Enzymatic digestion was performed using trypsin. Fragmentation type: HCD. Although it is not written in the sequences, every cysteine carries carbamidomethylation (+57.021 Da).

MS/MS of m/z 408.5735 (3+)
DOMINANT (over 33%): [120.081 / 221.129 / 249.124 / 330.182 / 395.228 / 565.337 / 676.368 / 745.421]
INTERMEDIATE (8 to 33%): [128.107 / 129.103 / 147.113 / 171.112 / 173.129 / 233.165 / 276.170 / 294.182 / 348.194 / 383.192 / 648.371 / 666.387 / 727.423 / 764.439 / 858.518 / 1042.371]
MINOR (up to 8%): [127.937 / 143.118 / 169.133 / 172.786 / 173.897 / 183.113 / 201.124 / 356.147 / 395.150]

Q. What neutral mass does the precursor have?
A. 1222.699 Da. Working: subtract the proton mass 1.00728 from the m/z, then multiply by 3.

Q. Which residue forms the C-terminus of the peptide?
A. The residue is lysine (K).

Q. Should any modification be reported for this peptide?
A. The answer is no.

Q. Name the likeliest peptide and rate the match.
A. {"VTFLPTGITFK": 0.99}

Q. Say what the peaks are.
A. 120.081 = immonium F | 129.103 = y_1-H2O | 143.118 = internal-GI-CO | 147.113 = y_1 | 171.112 = internal-GI | 173.129 = a_2 | 183.113 = b_2-H2O | 201.124 = b_2 | 221.129 = internal-TF-CO | 249.124 = internal-TF | 276.170 = y_2-H2O | 294.182 = y_2 | 330.182 = b_3-H2O | 348.194 = b_3 | 395.228 = y_3 | 565.337 = y_5 | 648.371 = y_6-H2O | 666.387 = y_6 | 745.421 = y_7-H2O | 858.518 = y_8-H2O